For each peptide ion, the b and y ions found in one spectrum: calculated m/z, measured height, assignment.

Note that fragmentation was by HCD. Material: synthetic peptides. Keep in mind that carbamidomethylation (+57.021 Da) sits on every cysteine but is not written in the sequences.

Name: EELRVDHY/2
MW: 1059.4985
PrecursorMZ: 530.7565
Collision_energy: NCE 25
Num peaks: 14
182.081 56 y1
259.092 4 b2
319.140 19 y2
371.690 3 b6^2
401.714 27 y6^2
434.167 6 y3
440.220 100 b7^2
466.235 13 y7^2
528.278 5 b4
533.235 6 y4
627.346 5 b5
742.373 54 b6
802.421 13 y6
879.432 41 b7

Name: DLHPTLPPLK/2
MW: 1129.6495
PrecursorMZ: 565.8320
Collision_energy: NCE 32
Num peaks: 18
147.113 14 y1
260.197 2 y2
357.250 7 y3
366.177 70 b3
383.247 7 y7^2
387.711 12 b7^2
436.237 2 b8^2
451.777 35 y8^2
454.302 54 y4
508.319 3 y9^2
564.278 3 b5
567.386 5 y5
668.434 5 y6
677.362 27 b6
765.487 100 y7
774.414 3 b7
902.546 3 y8
984.551 3 b9

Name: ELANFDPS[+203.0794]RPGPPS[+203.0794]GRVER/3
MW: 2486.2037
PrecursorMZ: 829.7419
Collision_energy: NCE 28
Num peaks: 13
175.119 12 y1
243.134 6 b2
428.214 2 b4
575.282 4 b5
627.826 8 y10^2
690.309 24 b6
705.876 1 y11^2
899.458 100 y13^2
956.972 7 y14^2
1030.506 5 y15^2
1087.527 5 y16^2
1123.046 5 y17^2
1157.053 6 b18^2

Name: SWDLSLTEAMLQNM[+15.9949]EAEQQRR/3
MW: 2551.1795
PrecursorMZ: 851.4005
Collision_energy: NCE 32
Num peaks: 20
175.119 23 y1
274.119 77 b2
389.146 100 b3
502.230 5 b4
587.337 6 y4
589.262 7 b5
653.302 3 y10^2
702.346 2 b6
709.844 4 y11^2
716.380 3 y5
775.364 11 y12^2
787.417 10 y6
810.883 18 y13^2
875.404 25 y14^2
916.460 6 y7
925.928 46 y15^2
982.470 36 y16^2
1025.986 62 y17^2
1082.528 22 y18^2
1140.041 43 y19^2

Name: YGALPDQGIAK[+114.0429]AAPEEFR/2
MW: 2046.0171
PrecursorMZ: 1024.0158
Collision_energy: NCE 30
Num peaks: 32
175.119 6 y1
221.092 35 b2
292.129 100 b3
322.187 17 y2
405.213 10 b4
451.230 7 y3
580.273 2 y4
617.293 3 b6
650.338 1 b12^2
651.844 1 y11^2
677.325 77 y5
715.873 4 y12^2
745.352 5 b7
748.362 42 y6
773.386 4 y13^2
802.373 6 b8
819.400 54 y7
821.913 99 y14^2
878.455 16 y15^2
913.973 1 y16^2
915.457 6 b9
986.494 3 b10
1061.537 29 y8
1132.575 60 y9
1228.632 3 b11
1245.659 11 y10
1299.669 3 b12
1302.680 33 y11
1370.706 5 b13
1430.739 12 y12
1545.766 8 y13
1642.818 61 y14

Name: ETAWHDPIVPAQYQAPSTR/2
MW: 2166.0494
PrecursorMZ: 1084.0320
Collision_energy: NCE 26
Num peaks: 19
302.135 3 b3
460.251 15 y4
531.289 6 y5
625.273 21 b5
659.347 3 y6
740.300 67 b6
822.410 3 y7
840.429 42 y15^2
933.468 15 y16^2
950.437 12 b8
968.987 6 y17^2
1019.511 6 y18^2
1021.506 6 y9
1049.505 55 b9
1118.559 100 y10
1217.627 18 y11
1427.764 88 y13
1542.791 24 y14
1707.812 3 b15

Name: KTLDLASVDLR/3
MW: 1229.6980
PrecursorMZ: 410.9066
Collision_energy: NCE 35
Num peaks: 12
175.119 19 y1
230.150 2 b2
251.653 2 y4^2
288.203 100 y2
343.234 5 b3
403.230 46 y3
458.261 30 b4
502.298 14 y4
571.345 28 b5
589.330 51 y5
660.367 8 y6
729.414 3 b7

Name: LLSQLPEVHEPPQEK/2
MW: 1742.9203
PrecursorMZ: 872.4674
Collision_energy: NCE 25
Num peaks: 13
227.175 7 b2
442.266 24 b4
555.350 33 b5
595.296 11 y10^2
598.320 64 y5
727.362 6 y6
759.383 47 y13^2
815.925 6 y14^2
864.421 22 y7
1017.573 7 b9
1146.615 36 b10
1189.585 100 y10
1302.669 6 y11

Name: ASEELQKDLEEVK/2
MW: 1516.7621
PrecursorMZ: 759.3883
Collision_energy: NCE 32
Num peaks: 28
147.113 100 y1
159.076 24 b2
246.181 75 y2
288.119 13 b3
375.224 28 y3
417.162 58 b4
451.217 8 b8^2
504.266 16 y4
530.246 25 b5
551.311 10 y9^2
572.280 6 b10^2
615.832 19 y10^2
617.350 36 y5
658.304 17 b6
680.354 23 y11^2
723.870 26 y12^2
732.377 42 y6
786.399 7 b7
860.472 72 y7
901.426 18 b8
988.531 42 y8
1014.510 16 b9
1101.615 33 y9
1143.553 20 b10
1230.658 19 y10
1272.595 22 b11
1359.700 10 y11
1371.664 11 b12

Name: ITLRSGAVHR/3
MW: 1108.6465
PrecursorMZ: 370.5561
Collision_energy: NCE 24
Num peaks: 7
175.119 3 y1
215.139 3 b2
312.178 2 y2
391.723 1 y7^2
448.265 31 y8^2
498.789 100 y9^2
699.415 1 b7